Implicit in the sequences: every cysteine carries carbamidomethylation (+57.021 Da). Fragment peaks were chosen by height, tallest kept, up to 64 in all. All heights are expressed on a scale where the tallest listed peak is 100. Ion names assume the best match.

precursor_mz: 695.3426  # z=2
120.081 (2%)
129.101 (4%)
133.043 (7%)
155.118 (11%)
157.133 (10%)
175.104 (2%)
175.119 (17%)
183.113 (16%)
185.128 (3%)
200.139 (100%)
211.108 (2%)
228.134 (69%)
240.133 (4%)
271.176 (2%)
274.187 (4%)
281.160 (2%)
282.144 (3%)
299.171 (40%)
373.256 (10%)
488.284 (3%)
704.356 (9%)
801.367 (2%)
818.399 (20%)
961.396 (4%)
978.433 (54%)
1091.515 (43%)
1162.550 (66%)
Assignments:
mz,ion
175.119,y1
274.187,y2
373.256,y3
488.284,y4
704.356,y6
818.399,y7
978.433,y8
1091.515,y9
1162.550,y10
228.134,b2
299.171,b3
801.367,y7-NH3
961.396,y8-NH3
211.108,b2-NH3
281.160,b3-H2O
282.144,b3-NH3
200.139,a2
271.176,a3
157.133,internal-IA-CO
185.128,internal-IA
133.043,imm C(cam)
Putative IDs:
1) NIALCNSEDVVR (99%)
Mods: only the fixed ones | Molecular formula: C56H96N18O21S | Precursor mass error: -0.8 ppm | Intensity explained: 92% | Cleavages seen: 9 of 11 | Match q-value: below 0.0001 | Precursor neutral mass: 1388.671 Da | Order not shown by the fragments: N1-I2, S7-E8

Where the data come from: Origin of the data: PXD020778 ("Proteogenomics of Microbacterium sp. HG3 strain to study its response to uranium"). The sample analysed here came from Microbacterium sp. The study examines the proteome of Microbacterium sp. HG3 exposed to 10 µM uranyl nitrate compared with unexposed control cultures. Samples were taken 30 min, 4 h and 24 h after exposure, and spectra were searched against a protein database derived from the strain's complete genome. The sample: strain: HG3. The proteins had been digested by trypsin. Run on Q Exactive HF.